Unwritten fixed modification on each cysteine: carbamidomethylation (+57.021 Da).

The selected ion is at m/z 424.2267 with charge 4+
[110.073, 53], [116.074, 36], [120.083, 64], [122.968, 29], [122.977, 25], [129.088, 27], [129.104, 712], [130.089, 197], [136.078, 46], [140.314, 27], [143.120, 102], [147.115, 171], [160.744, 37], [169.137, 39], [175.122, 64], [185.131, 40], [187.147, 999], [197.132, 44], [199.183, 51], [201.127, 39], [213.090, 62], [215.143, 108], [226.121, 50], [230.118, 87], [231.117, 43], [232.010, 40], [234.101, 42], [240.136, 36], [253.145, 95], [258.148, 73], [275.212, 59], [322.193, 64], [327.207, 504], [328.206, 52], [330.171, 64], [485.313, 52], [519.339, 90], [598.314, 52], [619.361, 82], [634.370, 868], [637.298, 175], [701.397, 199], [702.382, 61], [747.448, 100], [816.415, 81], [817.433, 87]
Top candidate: [+42.0106]-RLTYSRQIDEDKK
Assignment confidence: possible, 45%
Fragment matches: 130.089 = y1-NH3, 136.078 = imm Y, 147.115 = y1, 275.212 = y2

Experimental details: The sample derives from Homo sapiens. Method used for fragmentation: HCD.